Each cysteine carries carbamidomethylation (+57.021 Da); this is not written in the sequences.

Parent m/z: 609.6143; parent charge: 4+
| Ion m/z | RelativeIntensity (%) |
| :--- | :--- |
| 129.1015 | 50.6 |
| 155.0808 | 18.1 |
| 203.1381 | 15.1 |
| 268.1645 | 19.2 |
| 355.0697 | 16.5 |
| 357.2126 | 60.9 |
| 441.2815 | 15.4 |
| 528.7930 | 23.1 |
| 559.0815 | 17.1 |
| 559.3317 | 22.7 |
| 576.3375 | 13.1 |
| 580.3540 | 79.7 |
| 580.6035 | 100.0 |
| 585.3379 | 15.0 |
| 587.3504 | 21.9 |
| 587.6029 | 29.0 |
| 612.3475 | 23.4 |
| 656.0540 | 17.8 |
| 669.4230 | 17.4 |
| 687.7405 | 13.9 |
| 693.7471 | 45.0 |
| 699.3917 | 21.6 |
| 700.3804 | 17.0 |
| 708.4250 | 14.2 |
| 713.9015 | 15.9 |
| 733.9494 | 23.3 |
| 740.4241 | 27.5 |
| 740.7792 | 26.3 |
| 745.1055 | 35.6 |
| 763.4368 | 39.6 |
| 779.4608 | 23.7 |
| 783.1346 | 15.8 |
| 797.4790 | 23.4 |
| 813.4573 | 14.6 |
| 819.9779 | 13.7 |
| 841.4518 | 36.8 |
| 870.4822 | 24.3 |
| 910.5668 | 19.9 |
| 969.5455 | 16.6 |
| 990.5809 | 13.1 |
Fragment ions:
y(4)	357.21
a(2)	129.10
b(19)^3+	693.75
b(14)^2+	763.44
b(8)	841.45
b(21)^3+	745.11
y(22)^3+	779.46
y(8)	797.48
b(6)	612.35
y(14)^2+	733.95
b(10)^2+	528.79
b(13)^2+	699.39
y(9)	910.57
int(LPG)	268.16
int(PG)	155.08
b(18)^3+	656.05
y(7)	669.42
b(9)	969.55
int(KIQA)	441.28
y(2)	203.14
b(11)^2+	585.34
a(8)	813.46
b(15)^2+	819.98
b(11)-18^2+	576.34
First choice: VGIARDQTKSIVEKIQAKLPGIA
Probability: 99%
Molecular formula: C108H191N31O32 | Mass error: +0.4 ppm | Explained intensity: 57% | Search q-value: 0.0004 | Protein match: Reticulon-3 (RTN3, O95197) | Precursor neutral mass: 2434.428 Da | Stretches of unproven order: G2-D6, Q7-T8, V12-E13, A17-K18, P20-G21, I22-A23

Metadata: Origin (species): Homo sapiens. Digest: chymotrypsin. Instrument: Orbitrap Eclipse, HCD.